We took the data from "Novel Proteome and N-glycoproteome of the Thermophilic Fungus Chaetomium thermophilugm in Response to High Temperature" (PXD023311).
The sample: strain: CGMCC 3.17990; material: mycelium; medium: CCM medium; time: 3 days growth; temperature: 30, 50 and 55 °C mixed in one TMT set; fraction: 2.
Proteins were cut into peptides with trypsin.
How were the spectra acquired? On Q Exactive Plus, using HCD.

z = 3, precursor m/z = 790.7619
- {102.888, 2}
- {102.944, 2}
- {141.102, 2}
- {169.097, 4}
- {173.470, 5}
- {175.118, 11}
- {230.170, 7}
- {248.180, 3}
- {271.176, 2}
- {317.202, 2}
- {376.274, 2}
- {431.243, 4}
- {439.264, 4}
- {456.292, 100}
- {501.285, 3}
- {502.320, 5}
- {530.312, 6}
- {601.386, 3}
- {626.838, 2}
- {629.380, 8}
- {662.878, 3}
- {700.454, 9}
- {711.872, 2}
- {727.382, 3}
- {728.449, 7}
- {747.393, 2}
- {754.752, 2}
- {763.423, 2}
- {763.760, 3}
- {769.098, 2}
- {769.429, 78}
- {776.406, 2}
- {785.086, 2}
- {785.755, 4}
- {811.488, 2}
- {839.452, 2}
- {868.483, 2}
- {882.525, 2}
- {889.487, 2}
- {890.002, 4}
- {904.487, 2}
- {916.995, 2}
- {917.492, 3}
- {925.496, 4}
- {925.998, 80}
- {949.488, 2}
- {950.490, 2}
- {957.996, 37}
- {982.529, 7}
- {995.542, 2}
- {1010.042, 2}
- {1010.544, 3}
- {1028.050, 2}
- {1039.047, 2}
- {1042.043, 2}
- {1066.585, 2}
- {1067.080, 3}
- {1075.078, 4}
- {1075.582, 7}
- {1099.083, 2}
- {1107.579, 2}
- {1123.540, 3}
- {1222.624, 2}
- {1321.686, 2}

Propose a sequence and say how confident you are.
* (+229.16)-SNVVVM(+15.99)AATNRPNSIDPALR, 0.99

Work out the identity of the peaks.
y1 175.118, y4 456.292, y9 982.529, y11++ 626.838, b1 317.202, b2 431.243, b3 530.312, b4 629.380, b5 728.449, b16++ 957.996, b18++ 1042.043, y2-NH3 271.176, y4-NH3 439.264, b6-CH4SO 811.488, b7-CH4SO 882.525, b16-NH3++ 949.488, a3 502.320, a4 601.386, a5 700.454, p-CH4SO+++ 769.429, p-NH3+++ 785.086, int. PA-CO 141.102, int. PA 169.097, cleaved tag 230.170

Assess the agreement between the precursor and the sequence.
The computed m/z is 790.7635; the error is therefore -2.1 ppm.

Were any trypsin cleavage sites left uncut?
Zero missed sites.

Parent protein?
Putative cell division control protein (CTHT_0027280, G0S6Y2, Chaetomium thermophilum), residues 355 to 374.

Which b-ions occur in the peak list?
b1, b2, b3, b4, b5, b16 and b18.